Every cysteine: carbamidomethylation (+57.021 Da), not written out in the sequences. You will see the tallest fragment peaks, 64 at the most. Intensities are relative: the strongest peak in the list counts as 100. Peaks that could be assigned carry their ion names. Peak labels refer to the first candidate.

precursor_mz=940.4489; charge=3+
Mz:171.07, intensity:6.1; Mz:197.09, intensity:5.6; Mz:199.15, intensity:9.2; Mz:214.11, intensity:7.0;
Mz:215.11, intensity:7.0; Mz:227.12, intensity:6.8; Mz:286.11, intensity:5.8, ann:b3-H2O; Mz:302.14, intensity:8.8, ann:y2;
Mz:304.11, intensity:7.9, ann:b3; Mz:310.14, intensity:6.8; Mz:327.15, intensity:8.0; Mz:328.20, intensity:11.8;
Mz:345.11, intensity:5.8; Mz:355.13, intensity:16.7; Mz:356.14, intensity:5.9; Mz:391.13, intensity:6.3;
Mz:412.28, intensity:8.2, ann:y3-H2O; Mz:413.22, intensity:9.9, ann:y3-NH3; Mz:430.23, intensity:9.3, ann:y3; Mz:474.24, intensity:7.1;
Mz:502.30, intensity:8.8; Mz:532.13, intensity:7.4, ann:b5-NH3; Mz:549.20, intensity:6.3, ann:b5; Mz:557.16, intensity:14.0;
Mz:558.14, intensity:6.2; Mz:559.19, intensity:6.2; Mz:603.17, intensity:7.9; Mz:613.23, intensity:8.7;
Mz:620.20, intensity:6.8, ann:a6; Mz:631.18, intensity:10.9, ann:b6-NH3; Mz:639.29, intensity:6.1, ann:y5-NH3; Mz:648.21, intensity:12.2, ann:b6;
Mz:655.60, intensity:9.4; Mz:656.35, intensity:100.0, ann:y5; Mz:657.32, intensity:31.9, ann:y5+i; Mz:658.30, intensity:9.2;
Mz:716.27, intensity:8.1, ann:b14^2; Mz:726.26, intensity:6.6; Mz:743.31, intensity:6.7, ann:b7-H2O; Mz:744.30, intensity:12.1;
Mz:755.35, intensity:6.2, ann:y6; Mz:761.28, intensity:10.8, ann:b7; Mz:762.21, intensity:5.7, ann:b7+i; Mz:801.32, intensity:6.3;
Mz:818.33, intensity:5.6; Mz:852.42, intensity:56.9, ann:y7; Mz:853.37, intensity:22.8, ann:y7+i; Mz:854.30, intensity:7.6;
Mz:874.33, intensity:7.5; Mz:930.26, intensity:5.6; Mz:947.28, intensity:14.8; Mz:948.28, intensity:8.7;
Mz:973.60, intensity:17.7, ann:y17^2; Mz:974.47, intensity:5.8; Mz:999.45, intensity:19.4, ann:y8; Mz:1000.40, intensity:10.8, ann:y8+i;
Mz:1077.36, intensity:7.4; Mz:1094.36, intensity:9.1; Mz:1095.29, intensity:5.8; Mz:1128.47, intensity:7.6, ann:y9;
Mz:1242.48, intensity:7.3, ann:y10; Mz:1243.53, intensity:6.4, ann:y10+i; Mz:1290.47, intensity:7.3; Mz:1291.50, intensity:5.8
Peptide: SSEMNVLIPTEGGDFNEFPVPEQFK(+8)
Confidence: very strong
Monoisotopic mass: 2818.3251 Da | Share of listed intensity explained: 58% | Bonds covered: 14 of 24 | Protein match: Adenylyl cyclase-associated protein 1 (CAP1, Q01518) | Residues whose order the peaks leave open: S1-E3, M4-N5, P9-D14, P21-E22, F24-K25

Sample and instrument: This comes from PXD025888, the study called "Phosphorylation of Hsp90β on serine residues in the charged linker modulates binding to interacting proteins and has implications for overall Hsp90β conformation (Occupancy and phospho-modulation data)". The biological material was derived from Homo sapiens. The measurements were made on Orbitrap Fusion. Fragments were measured at unit resolution, so match them within 0.5 m/z.